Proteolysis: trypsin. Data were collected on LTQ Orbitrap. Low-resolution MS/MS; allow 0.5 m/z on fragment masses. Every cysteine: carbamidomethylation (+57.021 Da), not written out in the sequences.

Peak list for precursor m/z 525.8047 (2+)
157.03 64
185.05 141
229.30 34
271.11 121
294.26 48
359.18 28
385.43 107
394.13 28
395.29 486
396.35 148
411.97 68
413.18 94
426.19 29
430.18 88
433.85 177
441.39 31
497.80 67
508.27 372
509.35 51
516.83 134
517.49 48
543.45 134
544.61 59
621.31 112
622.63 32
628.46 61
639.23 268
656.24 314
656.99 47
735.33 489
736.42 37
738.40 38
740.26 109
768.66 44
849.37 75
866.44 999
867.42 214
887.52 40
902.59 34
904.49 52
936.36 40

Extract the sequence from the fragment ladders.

The precursor ion at m/z 525.8047 carries charge 2+, so its neutral mass is 1049.595 Da.

Starting from water plus a proton (19.018), the y series reads from the C-terminus:
y2 294.26: +275.24 = a gap, perhaps C(+57.02) + D, or F + K/Q, or K/Q + M(+15.99)
y3 395.29: +101.03 = T
y4 508.27: +112.98 = L/I
y5 621.31: +113.04 = L/I
y6 735.33: +114.02 = N
y7 866.44: +131.11 = M
Step from the last y ion to MH+: 184.16 = a gap, perhaps A + L/I, or P + S

Reading from the N-terminal end, the b series starts at a proton (1.007):
b2 185.05: +184.04 = a gap, perhaps A + L/I, or P + S
b4 430.18: +245.13 = a gap, perhaps M + N
b5 543.45: +113.27 = L/I
b6 656.24: +112.79 = L/I
b8 904.49: +248.25 = a gap, perhaps F + T, or M(+15.99) + T
Step from the final b ion to the whole peptide (MH+ - H2O): 128.10 = K/Q

From b 904.49, y 294.26 and the neutral mass: 147.14 = F

These steps get as far as {184.04}MNLLTF(K/Q), leaving the gaps open. Mass does not tell L from I, so L stands for either.

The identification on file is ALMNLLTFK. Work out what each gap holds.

184.04 Da is AL, whose residues add up to 184.121.
Calculated mass 1049.594 Da; observed 1049.595 Da.

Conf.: 0.99
Peaks accounted for: 866.44 (y(7)), 735.33 (y(6)), 395.29 (y(3)), 508.27 (y(4)), 656.24 (b(6)), 639.23 (b(6)-17), 867.42 (y(7)+i), 433.85 (y(7)(2+)), 396.35 (y(3)+i), 185.05 (b(2)), 516.83 (precursor-18(2+)), 543.45 (b(5)), 621.31 (y(5)), 740.26 (b(7)-17), 413.18 (b(4)-17), 430.18 (b(4)), 849.37 (y(7)-17), 157.03 (a(2)), 544.61 (b(5)+i), 904.49 (b(8)), 509.35 (y(4)+i), 294.26 (y(2)), 887.52 (b(8)-17), 736.42 (y(6)+i), 359.18 (y(6)-18(2+))